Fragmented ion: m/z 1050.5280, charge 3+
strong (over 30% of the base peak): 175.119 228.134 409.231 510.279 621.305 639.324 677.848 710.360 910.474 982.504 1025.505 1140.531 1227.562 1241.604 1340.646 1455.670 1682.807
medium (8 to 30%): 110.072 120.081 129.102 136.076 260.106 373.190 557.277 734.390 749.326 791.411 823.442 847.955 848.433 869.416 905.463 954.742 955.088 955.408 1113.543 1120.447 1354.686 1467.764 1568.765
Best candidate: IKEHMTEIMQLLNLDLSDDSLAETPHR
ID confidence: 0.99
Elemental formula: C134H221N37O46S2 | Monoisotopic mass: 3148.5533 Da | Error: +2.8 ppm | Share of listed intensity explained: 88% | Bond coverage: 19 of 26 | Neutral mass: 3148.562 Da | Residues whose order the peaks leave open: I1-M5, T6-E7, A22-E23, P25-H26
Ions assigned:
- Imm-H, 110.072
- y1, 175.119
- internal-LN, 228.134
- internal-MQ, 260.106
- internal-IMQ, 373.190
- y3, 409.231
- y4, 510.279
- b9^2+, 557.277
- b10^2+, 621.305
- b5, 639.324
- b11^2+, 677.848
- y6, 710.360
- b12^2+, 734.390
- b13^2+, 791.411
- y7, 823.442
- b14^2+, 847.955
- b7, 869.416
- b15^2+, 905.463
- y8, 910.474
- b8, 982.504
- y9, 1025.505
- b9, 1113.543
- y10, 1140.531
- y11, 1227.562
- b10, 1241.604
- y12, 1340.646
- b11, 1354.686
- y13, 1455.670
- b12, 1467.764
- y14, 1568.765
- y15, 1682.807

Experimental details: Proteins were cut into peptides with trypsin. Data acquired on Q Exactive.